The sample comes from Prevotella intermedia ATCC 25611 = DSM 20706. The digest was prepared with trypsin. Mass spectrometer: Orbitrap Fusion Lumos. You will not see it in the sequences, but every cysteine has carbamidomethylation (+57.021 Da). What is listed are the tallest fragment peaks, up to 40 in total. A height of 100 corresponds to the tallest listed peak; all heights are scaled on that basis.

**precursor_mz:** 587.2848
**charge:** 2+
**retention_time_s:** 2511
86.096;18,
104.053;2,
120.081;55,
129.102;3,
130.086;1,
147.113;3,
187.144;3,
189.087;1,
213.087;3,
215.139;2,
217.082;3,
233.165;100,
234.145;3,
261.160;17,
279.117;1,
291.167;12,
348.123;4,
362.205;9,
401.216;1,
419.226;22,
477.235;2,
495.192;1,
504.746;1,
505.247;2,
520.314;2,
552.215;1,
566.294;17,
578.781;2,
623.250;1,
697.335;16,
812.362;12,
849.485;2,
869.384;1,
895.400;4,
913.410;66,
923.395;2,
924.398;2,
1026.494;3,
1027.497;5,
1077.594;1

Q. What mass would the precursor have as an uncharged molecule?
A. Taking the proton mass 1.00728 off the m/z and then multiplying by 2 gives 1172.555 Da.

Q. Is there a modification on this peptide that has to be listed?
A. No, there is none to report.

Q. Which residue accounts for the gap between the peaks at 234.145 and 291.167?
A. The spacing of 57.022 matches glycine (G), whose residue mass is 57.021.

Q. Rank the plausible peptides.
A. FITDMFGAGSK
Probability: 99%

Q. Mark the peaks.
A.
86.096	Imm-L/I
104.053	Imm-M
120.081	Imm-F
129.102	y1-H2O
130.086	y1-NH3
147.113	y1
187.144	int IT-CO
189.087	int TD-CO
215.139	int IT
217.082	int TD
233.165	a2
234.145	y2
261.160	b2
279.117	int MF
291.167	y3
348.123	int TDM
362.205	b3
401.216	y5-H2O
419.226	y5
477.235	b4
495.192	int TDMF
504.746	y10-H2O^2
505.247	y10-H2O^2 isotope
566.294	y6
697.335	y7
812.362	b7
895.400	y9-H2O
913.410	y9
1026.494	y10